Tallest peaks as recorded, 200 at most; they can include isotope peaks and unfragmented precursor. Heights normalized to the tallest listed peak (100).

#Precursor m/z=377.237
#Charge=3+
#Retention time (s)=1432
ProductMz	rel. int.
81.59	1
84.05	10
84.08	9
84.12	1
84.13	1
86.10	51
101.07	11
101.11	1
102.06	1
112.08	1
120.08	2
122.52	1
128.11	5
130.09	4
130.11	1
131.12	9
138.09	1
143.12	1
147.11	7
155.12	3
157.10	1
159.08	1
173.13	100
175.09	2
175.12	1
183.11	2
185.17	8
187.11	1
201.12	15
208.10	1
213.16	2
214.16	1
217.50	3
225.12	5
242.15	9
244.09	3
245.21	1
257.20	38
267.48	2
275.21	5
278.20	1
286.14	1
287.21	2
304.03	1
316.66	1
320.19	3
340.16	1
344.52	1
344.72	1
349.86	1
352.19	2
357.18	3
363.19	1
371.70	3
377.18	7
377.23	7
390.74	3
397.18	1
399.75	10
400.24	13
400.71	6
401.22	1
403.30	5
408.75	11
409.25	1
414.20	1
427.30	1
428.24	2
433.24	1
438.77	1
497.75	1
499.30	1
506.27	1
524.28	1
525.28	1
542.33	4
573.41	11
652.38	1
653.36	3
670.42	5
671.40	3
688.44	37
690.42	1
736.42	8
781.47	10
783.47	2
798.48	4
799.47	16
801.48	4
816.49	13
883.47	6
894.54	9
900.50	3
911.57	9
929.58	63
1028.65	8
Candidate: TVIQDGIKKK
Match confidence: very strong
Modified residues: none
Intensity explained: 78%
Protein match: General transcription factor 3C polypeptide 1 (GTF3C1, Q12789)
Assignments: imm(Q-NH3) at 84.05 | imm(K-NH3) at 84.08 | imm(L/I) at 86.10 | imm(Q) at 101.07 | imm(K) at 101.11 | y1-NH3 at 130.09 | y1 at 147.11 | a2 at 173.13 | b2-H2O at 183.11 | int. VI-CO at 185.17 | b2 at 201.12 | int. VI at 213.16 | int. IQ-CO at 214.16 | int. IQ at 242.15 | int. QD at 244.09 | y2-H2O at 257.20 | y2 at 275.21 | int. DGI at 286.14 | y5²⁺ at 287.21 | y6²⁺ at 344.72 | int. IQD at 357.18 | y7-H2O²⁺ at 399.75 | y7-NH3²⁺ at 400.24 | y3 at 403.30 | y7²⁺ at 408.75 | y7²⁺+i at 409.25 | int. IQDG at 414.20 | y5 at 573.41 | y6-NH3 at 671.40 | y6 at 688.44 | y7-H2O at 798.48 | y7-NH3 at 799.47 | y7 at 816.49 | y8-H2O at 911.57 | y8 at 929.58 | y9 at 1028.65

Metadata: The biological material was derived from Homo sapiens. Sample conditions: extract: MHC class I immunoprecipitated peptides. No protease digestion was performed before the peptides were measured. These spectra were measured on orbitrap.